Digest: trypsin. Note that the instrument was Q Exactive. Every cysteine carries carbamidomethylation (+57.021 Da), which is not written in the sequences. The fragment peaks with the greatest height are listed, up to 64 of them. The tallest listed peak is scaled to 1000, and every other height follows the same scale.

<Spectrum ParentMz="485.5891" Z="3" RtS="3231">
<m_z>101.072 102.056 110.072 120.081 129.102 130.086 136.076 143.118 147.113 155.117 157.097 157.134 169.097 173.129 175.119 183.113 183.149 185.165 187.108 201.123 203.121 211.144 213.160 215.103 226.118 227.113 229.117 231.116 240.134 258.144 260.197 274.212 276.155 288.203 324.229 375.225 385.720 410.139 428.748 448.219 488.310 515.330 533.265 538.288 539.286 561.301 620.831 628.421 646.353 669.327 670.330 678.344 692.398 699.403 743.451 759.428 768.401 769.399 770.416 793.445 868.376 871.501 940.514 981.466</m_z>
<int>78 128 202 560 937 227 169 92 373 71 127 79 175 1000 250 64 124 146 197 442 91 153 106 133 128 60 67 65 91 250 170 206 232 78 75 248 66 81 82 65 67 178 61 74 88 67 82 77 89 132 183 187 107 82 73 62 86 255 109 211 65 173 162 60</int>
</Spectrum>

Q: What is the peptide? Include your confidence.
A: VDGDKFTGFIVEK 99%

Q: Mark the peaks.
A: 102.056 is Imm-E, 120.081 is Imm-F, 129.102 is y1-H2O, 130.086 is y1-NH3, 147.113 is y1, 187.108 is a2, 215.103 is b2, 258.144 is y2-H2O, 276.155 is y2, 375.225 is y3, 448.219 is int(GDKF), 488.310 is y4, 620.831 is y11^2, 678.344 is y12^2, 692.398 is y6, 793.445 is y7, 940.514 is y8

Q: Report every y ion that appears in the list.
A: y1, y2, y3, y4, y6, y7, y8, y11 and y12.

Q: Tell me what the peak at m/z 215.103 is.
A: The m/z 215.103 peak is b2, meaning the first 2 residues (VD), charge 1+.

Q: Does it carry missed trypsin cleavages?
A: Yes; the enzyme missed 1, after K5.

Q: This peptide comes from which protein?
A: Acyl-CoA dehydrogenase (MXAN_5616, Q1D0R8), residues 204 to 216.